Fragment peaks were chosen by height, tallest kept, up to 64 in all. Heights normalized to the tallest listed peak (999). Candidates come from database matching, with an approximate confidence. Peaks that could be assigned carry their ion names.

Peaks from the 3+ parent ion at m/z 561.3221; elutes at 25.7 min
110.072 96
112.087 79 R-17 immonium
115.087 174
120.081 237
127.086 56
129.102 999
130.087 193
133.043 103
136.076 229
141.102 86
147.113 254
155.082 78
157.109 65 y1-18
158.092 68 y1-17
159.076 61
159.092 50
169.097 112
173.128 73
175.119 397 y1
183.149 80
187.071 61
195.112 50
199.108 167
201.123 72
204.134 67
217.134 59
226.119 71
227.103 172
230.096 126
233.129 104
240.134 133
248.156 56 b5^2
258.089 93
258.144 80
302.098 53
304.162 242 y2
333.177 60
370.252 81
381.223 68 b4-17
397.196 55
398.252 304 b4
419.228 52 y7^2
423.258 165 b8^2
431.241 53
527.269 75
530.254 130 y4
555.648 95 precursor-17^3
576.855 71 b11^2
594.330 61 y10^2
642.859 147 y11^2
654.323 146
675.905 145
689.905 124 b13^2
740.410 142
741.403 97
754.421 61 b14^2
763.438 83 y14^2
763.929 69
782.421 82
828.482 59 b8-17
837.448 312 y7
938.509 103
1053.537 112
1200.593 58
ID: RAAVPPPRPPIPEER
How sure: very high
Calculated monoisotopic mass: 1680.9424 Da
Error: +1.2 ppm
Intensity explained: 33%
Backbone bonds with an ion: 7 of 14
Observed mass: 1680.944 Da

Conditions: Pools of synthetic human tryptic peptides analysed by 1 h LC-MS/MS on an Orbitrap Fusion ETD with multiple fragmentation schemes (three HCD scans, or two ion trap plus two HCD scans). The sample: run type: standard. Tandem mass spectra were obtained by HCD. Source: synthetic peptides.